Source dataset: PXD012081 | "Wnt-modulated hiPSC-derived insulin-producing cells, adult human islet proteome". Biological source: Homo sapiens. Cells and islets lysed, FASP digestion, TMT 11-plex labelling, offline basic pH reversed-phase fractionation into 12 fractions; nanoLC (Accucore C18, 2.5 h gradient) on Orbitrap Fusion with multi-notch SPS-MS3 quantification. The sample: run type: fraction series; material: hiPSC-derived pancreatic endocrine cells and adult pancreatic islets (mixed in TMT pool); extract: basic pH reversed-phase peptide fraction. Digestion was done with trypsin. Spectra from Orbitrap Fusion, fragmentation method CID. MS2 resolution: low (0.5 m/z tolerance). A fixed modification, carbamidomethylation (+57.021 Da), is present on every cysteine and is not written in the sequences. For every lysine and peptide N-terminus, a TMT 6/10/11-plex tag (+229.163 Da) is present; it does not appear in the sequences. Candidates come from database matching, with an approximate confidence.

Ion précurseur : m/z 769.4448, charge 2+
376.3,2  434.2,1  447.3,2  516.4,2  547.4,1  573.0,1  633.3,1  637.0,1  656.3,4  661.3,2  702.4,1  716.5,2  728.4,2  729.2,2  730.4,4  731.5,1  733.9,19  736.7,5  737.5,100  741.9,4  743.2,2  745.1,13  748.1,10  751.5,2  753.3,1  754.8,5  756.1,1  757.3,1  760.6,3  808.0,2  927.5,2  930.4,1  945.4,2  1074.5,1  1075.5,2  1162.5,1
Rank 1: GFINM(ox)PSVAK
Reliability: probable
Chemical formula: C64[13C]8H118N14[15N]2O18S
Bond coverage: 1 of 9
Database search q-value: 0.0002
Protein: PHD finger protein 3 (PHF3, Q92576)
Position in protein: 1211-1220
Species: Homo sapiens
Measured neutral mass: 1536.875 Da
Order taken from the database: G1-M5, P6-K10
Ions assigned: 730.4 y5; 760.6 prec-H2O++; 731.5 y5 M+1